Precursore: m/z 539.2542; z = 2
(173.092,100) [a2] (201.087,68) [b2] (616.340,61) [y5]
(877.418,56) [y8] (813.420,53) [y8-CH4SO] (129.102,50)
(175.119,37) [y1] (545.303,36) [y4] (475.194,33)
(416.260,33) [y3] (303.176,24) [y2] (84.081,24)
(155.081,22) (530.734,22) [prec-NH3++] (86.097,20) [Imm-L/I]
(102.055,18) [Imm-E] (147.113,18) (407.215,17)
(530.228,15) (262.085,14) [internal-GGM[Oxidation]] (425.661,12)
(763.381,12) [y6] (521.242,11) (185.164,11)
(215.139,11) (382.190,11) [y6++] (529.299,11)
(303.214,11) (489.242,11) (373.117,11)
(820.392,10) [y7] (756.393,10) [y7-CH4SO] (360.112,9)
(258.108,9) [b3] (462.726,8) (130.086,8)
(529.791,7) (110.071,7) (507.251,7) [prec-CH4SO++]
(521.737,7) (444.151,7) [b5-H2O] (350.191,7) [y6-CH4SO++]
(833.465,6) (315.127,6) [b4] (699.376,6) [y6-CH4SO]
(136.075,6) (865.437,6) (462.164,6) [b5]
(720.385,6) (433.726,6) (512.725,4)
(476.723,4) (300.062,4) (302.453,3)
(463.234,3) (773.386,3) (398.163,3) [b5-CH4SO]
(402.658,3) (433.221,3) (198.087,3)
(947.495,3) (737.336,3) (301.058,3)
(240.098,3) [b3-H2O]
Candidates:
- AEGGM[Oxidation]AEIQR (very strong)
Modifications: oxidation on M5
Mass error: +1.7 ppm
Bond coverage: 8 of 9
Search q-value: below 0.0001
Species: Nasonia vitripennis
Observed mass: 1076.494 Da
Residues whose order the peaks leave open: A1-E2

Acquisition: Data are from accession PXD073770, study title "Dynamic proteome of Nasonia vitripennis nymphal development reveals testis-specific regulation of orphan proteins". The sample comes from Nasonia vitripennis. Protein cleavage by trypsin. Spectrometer: Q Exactive HF.